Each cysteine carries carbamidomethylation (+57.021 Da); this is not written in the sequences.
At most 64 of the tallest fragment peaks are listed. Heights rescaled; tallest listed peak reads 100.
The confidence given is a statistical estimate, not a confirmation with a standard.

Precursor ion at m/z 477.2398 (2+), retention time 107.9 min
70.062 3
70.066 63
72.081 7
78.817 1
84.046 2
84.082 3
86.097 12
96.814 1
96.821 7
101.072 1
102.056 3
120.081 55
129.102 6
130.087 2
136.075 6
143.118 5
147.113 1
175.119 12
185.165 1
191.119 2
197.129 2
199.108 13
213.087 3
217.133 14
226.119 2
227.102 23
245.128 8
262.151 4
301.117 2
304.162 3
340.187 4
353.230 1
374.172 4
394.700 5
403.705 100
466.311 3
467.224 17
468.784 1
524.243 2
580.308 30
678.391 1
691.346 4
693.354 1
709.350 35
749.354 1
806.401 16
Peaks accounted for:
m/z 175.119: y1
m/z 304.162: y2
m/z 467.224: y3
m/z 580.308: y4
m/z 709.350: y5
m/z 806.401: y6
m/z 403.705: y6++
m/z 245.128: b2
m/z 374.172: b3
m/z 691.346: y5-H2O
m/z 394.700: y6-H2O++
m/z 217.133: a2
m/z 199.108: int PE-CO
m/z 227.102: int PE
m/z 340.187: int PEI
m/z 70.066: imm. P
m/z 84.046: imm. E-H2O
m/z 86.097: imm. L/I
m/z 102.056: imm. E
m/z 120.081: imm. F
m/z 136.075: imm. Y
Candidates, best first: {"FPEIYER": 0.99}
Elemental formula: C45H64N10O13
Calculated monoisotopic mass: 952.4654 Da
Explained intensity: 87%
Cleavages seen: 6 of 6
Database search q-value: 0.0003
Observed mass: 952.465 Da

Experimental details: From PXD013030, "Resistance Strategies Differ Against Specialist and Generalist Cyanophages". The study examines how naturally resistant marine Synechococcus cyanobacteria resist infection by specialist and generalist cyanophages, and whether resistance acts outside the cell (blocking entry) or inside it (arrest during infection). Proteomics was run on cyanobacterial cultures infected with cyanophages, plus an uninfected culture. The sample: organism: Synechococcus; treatment: cyanophage infection. Proteolytic enzyme: trypsin. How were the spectra acquired? On Q Exactive, using HCD.